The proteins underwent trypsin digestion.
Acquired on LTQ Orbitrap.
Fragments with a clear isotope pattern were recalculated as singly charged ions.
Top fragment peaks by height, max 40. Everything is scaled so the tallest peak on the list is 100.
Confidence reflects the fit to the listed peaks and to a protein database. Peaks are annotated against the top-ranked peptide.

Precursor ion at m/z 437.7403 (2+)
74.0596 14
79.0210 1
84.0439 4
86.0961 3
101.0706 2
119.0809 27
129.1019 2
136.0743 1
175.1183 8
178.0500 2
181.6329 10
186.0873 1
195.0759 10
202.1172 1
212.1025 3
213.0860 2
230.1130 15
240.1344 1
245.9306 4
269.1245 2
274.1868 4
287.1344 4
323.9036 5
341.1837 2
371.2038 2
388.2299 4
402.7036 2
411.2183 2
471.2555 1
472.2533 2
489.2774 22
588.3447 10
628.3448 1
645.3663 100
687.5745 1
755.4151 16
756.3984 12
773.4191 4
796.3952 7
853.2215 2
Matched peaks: 175.1183 (y1+), 274.1868 (y2+), 388.2299 (y3+), 489.2774 (y4+), 588.3447 (y5+), 645.3663 (y6+), 773.4191 (y7+), 230.1130 (b2+), 287.1344 (b3+), 371.2038 (y3-NH3+), 472.2533 (y4-NH3+), 628.3448 (y6-NH3+), 755.4151 (y7-H2O+), 756.3984 (y7-NH3+), 212.1025 (b2-H2O+), 213.0860 (b2-NH3+), 269.1245 (b3-H2O+), 74.0596 (a1+), 202.1172 (a2+), 186.0873 (int(QG)), 84.0439 (imm Q-NH3), 101.0706 (imm Q)
Best candidate: TQGVTNVR
Confidence: confident, 99%
Also possible: nothing close
Modified residues: none
Precursor error: -0.9 ppm
Intensity explained: 73%
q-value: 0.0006
Protein match: Flagellin (TDE_1477, Q73MN1)
Protein positions: 15-22
Species: Treponema denticola
Observed mass: 873.466 Da
Stretches of unproven order: none